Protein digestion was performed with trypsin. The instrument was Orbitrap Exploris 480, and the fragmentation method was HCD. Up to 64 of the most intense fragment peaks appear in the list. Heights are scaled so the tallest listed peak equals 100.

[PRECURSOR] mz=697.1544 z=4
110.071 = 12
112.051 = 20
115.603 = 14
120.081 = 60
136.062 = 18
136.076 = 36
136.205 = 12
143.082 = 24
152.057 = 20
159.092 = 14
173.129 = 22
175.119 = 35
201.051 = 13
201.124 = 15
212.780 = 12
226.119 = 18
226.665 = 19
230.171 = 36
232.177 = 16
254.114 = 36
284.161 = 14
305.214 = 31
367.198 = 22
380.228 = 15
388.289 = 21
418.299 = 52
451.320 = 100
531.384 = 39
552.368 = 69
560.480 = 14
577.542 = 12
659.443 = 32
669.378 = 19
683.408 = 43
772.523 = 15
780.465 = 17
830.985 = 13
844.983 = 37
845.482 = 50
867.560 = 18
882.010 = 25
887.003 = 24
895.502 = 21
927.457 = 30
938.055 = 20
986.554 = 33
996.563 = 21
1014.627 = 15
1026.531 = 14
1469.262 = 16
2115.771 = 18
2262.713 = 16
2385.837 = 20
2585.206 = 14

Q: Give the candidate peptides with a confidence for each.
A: [+304.2071]-LLQIIERYPEETLSLMTK[+304.2071] 0.99

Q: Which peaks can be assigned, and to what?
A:
451.320  y1 +K[+304.2071]
552.368  y2 +T
683.408  y3 +M
418.299  b1 +[+304.2071]-L
531.384  b2 +L
659.443  b3 +Q
772.523  b4 +I
780.465  b10^2
844.983  b11^2 +E
895.502  b12^2 +T
986.554  b14-18^2
136.076  imm(Y)
305.214  cleaved tag
845.482  b11^2 13C

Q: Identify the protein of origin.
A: DNA-dependent protein kinase catalytic subunit (PRKDC, P78527), residues 3468 to 3485.